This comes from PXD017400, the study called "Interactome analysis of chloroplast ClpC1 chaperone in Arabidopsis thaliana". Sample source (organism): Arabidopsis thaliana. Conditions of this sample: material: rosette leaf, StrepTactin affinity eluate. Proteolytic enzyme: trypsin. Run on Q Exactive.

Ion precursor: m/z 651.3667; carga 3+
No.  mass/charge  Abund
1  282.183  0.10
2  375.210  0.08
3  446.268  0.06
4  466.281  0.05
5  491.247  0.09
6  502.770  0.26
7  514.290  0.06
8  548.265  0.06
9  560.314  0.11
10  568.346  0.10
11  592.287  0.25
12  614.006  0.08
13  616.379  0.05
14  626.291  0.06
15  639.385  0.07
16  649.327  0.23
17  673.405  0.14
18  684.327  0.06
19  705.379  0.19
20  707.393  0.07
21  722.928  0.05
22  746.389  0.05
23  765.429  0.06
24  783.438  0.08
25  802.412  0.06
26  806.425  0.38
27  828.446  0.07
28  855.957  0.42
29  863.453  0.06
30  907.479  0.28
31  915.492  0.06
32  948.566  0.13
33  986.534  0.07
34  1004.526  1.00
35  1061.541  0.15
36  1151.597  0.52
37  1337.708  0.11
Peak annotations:
491.247	y(4)
592.287	y(5) +T
705.379	y(6) +L
806.425	y(7) +T
907.479	y(8) +T
1004.526	y(9) +P
502.770	y(9)^2
1151.597	y(10) +F
560.314	b(4)
673.405	b(5) +I
948.566	b(7) +KF
282.183	b(2)-NH3
466.281	b(7)-NH3^2
514.290	internal PTTLT
Top candidate: (cam)-IKFNIKFPTTLTSEQK (confidence 25%); alternatively IK(cam)FNIKFPTTLTSEQK (confidence 20%); alternatively IKFNIK(cam)FPTTLTSEQK (confidence 15%)
The doubt is over which residue is modified.
Neutral mass: 1951.078 Da